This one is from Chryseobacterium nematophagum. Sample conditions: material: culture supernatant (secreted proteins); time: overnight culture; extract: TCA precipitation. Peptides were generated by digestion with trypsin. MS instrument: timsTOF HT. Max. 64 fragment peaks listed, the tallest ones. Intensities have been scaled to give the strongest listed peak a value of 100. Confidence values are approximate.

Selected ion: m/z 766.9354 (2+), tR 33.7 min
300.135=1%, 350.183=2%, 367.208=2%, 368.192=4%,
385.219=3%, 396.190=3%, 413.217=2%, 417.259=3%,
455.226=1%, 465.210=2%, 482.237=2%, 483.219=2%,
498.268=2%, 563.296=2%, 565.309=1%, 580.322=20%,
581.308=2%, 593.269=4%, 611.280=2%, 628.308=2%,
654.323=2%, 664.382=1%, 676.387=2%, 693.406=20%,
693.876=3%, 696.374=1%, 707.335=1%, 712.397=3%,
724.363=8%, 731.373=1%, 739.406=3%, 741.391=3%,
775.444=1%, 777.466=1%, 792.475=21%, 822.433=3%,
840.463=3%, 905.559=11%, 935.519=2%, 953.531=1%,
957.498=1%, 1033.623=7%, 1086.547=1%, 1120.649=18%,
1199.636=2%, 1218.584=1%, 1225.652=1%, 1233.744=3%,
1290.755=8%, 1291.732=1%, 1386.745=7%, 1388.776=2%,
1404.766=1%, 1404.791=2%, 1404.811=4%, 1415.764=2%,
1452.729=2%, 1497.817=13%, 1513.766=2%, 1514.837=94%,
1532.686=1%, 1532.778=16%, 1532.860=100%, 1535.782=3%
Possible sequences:
- QNGLSQLVIYNRK, probability 0.99
Formula: C67H113N21O20 | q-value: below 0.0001 | Neutral mass: 1531.856 Da | Stretches of unproven order: N11-R12
Marked peaks:
300.135=1% b3, 350.183=2% ?, 367.208=2% ?, 368.192=4% ?,
385.219=3% a4, 396.190=3% b4-17, 413.217=2% b4, 417.259=3% y3,
455.226=1% ?, 465.210=2% ?, 482.237=2% b5-18, 483.219=2% b5-17,
498.268=2% ?, 563.296=2% y4-17, 565.309=1% ?, 580.322=20% y4,
581.308=2% ?, 593.269=4% ?, 611.280=2% b6-17, 628.308=2% b6,
654.323=2% ?, 664.382=1% ?, 676.387=2% y5-17, 693.406=20% y5,
693.876=3% b12(2+), 696.374=1% ?, 707.335=1% ?, 712.397=3% ?,
724.363=8% b7-17, 731.373=1% ?, 739.406=3% ?, 741.391=3% b7,
775.444=1% y6-17, 777.466=1% ?, 792.475=21% y6, 822.433=3% b8-18,
840.463=3% b8, 905.559=11% y7, 935.519=2% b9-18, 953.531=1% b9,
957.498=1% ?, 1033.623=7% y8, 1086.547=1% ?, 1120.649=18% y9,
1199.636=2% ?, 1218.584=1% ?, 1225.652=1% ?, 1233.744=3% y10,
1290.755=8% y11, 1291.732=1% ?, 1386.745=7% b12, 1388.776=2% ?,
1404.766=1% ?, 1404.791=2% y12, 1404.811=4% ?, 1415.764=2% ?,
1452.729=2% ?, 1497.817=13% ?, 1513.766=2% ?, 1514.837=94% ?,
1532.686=1% ?, 1532.778=16% ?, 1532.860=100% prec, 1535.782=3% ?